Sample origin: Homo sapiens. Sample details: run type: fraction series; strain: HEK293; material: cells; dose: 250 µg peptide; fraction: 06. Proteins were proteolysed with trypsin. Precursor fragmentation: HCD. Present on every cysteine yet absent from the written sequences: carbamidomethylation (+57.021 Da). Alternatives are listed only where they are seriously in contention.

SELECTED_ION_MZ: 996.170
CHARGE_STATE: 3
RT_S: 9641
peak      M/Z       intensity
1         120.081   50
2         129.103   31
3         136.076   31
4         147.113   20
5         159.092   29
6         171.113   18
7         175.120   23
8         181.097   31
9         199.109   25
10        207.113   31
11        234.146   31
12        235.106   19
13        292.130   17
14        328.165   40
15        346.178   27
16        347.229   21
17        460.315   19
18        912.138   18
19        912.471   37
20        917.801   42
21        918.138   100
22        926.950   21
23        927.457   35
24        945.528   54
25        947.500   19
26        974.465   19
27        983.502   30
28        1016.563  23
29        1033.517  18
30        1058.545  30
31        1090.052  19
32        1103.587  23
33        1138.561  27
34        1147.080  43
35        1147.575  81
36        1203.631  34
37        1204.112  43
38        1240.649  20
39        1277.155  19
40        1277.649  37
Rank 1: FSPTFINNVISHTGTEHSAPAWMLLSK at M+1
Probability correct: 85%
Mods: none
Formula: C136H205N35O39S
Monoisotopic mass: 2984.4855 Da
Share of listed intensity explained: 80%
Bond coverage: 15 of 26
Precursor neutral mass: 2985.488 Da (M+1 peak)
Residues the ladder does not order: F1-S2, P3-T4, N8-V9, S11-E16, P20-M23
Peak annotations:
918.138  y25(3+) iso1
1147.575  y21(2+) iso1
945.528  y8
120.081  Imm-F
1147.080  y21(2+)
917.801  y25(3+)
328.165  int NNV
1277.649  y23(2+) iso1
927.457  y17(2+) iso1
1203.631  y22(2+)
129.103  y1-H2O
234.146  y2
207.113  a2
181.097  int PT-H2O
983.502  y18(2+)
159.092  Imm-W
346.178  int PTF
1138.561  y21-NH3(2+)
199.109  int PT
1016.563  y9
1103.587  y10
926.950  y17(2+)
347.229  y3
147.113  y1
1240.649  y11
1090.052  y20(2+)
235.106  b2
460.315  y4
1277.155  y23(2+)
171.113  int PT-CO